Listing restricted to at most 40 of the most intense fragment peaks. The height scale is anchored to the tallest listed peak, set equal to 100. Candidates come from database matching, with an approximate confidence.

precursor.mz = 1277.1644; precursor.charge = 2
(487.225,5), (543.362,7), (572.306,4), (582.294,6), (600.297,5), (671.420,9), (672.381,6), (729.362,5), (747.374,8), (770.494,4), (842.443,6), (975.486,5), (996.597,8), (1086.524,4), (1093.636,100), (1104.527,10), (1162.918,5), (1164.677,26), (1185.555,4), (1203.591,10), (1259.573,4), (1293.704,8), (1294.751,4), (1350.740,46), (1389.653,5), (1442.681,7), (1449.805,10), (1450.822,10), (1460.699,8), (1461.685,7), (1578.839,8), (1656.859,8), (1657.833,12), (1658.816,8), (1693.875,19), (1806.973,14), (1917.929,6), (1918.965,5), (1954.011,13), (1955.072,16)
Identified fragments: 543.362 y5; 671.420 y6 +Q; 770.494 y7 +V; 996.597 y9 +PE; 1093.636 y10 +P; 1164.677 y11 +A; 1293.704 y12 +E; 1350.740 y13 +G; 1449.805 y14 +V; 1578.839 y15 +E; 1693.875 y16 +D; 1806.973 y17 +L; 1954.011 y18 +F; 600.297 b7; 747.374 b8 +F; 975.486 b10 +LD; 1104.527 b11 +E; 1203.591 b12 +V; 1389.653 b14 +GE; 1460.699 b15 +A; 582.294 b7-H2O; 729.362 b8-H2O; 842.443 b9-H2O; 1086.524 b11-H2O; 1185.555 b12-H2O; 1442.681 b15-H2O; 572.306 a7
Top hit: AAEGGTLFLDEVGEAPPEVQAALLR
Confidence in the match: almost certain, 99%
Theoretical neutral mass: 2552.3122 Da
Precursor mass error: +0.8 ppm
Explained intensity: 79%
Organism: Myxococcus xanthus
Measured neutral mass: 2552.314 Da

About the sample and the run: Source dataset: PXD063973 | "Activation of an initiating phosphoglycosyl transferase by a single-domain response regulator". Sample origin: Myxococcus xanthus DK 1622. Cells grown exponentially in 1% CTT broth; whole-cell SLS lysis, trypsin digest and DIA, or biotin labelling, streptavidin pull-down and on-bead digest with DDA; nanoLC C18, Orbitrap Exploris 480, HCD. Sample conditions: strain: DK1622 background; material: cells. Proteolysis was carried out with trypsin. MS/MS on Orbitrap Exploris 480, fragmentation by HCD.